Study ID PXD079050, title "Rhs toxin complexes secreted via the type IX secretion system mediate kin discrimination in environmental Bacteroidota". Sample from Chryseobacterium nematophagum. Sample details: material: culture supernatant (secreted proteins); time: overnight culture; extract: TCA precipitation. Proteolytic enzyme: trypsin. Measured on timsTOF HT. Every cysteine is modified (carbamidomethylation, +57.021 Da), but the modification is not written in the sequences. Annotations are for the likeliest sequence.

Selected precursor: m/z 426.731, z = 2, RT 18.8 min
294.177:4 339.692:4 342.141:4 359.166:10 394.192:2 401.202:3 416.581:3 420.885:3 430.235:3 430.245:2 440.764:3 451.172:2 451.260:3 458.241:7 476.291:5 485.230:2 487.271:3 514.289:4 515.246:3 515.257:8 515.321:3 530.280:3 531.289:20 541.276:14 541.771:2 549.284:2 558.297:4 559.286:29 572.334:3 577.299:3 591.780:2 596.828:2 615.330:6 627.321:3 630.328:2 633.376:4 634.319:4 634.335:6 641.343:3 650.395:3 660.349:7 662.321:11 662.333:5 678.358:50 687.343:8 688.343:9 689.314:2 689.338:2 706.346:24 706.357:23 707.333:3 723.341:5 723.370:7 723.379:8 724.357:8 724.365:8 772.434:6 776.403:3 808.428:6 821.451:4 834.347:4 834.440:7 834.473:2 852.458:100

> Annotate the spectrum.
852.458	parent
678.358	a6
559.286	b5
706.357	b6
531.289	a5
541.276	b5-H2O
359.166	b3
688.343	b6-H2O
458.241	b4
476.291	y4-H2O
633.376	y5-NH3
294.177	y2
342.141	b3-NH3
650.395	y5
689.314	b6-NH3

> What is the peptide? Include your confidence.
{"SDRVTFK": "good"}

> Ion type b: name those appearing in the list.
b3, b4, b5 and b6.

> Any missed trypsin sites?
After R3; 1 in total.

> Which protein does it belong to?
Antithrombin-III (SERPINC1, P41361, Bos taurus), residues 430 to 436.

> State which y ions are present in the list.
y2 and y5.